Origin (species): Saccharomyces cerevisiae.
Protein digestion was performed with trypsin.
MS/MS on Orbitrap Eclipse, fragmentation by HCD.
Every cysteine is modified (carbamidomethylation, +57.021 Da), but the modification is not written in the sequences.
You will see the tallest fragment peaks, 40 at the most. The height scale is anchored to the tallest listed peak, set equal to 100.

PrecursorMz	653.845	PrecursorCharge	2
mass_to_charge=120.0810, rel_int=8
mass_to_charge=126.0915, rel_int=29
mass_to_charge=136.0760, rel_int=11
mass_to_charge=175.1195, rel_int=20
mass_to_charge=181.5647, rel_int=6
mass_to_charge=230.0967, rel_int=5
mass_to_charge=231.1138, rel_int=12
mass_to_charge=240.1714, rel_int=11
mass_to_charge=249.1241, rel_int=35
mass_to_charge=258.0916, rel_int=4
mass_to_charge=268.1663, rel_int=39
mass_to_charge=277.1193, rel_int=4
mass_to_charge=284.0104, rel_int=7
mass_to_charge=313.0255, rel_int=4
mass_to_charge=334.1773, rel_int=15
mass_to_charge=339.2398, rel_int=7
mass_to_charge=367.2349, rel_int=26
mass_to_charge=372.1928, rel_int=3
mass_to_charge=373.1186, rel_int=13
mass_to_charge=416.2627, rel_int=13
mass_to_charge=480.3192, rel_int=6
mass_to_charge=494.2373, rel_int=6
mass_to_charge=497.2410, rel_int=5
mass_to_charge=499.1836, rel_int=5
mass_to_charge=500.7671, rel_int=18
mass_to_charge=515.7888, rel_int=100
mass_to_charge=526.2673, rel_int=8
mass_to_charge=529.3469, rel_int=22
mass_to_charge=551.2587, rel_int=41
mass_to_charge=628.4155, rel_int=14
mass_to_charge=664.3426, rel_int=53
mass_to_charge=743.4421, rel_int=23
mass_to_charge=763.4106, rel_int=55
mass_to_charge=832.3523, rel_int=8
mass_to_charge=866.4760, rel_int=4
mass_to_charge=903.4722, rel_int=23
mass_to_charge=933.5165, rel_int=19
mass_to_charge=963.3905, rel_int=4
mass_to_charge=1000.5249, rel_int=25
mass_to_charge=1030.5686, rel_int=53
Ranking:
* EFPK[+42.0106]VIGGFDR (prob. 99%)
Elemental formula: C61H91N15O17 | Calculated mass: 1305.6717 Da | Intensity explained: 73% | Bond coverage: 7 of 10 | Order taken from the database: E1-F2, G8-D10
Peak annotations: y9^2 at 515.79 | y7 at 763.41 | y6 at 664.34 | y9 at 1030.57 | y5 at 551.26 | int PK[+42.0106] at 268.17 | a2 at 249.12 | immonium K(ac)-NH3 at 126.09 | int PK[+42.0106]V at 367.23 | b9-NH3 at 1000.52 | y1 at 175.12 | y8 at 933.52 | b9-NH3^2 at 500.77 | int PK[+42.0106]-CO at 240.17 | immonium F at 120.08 | b4-H2O at 526.27 | int PK[+42.0106]VI at 480.32 | y4 at 494.24 | b2 at 277.12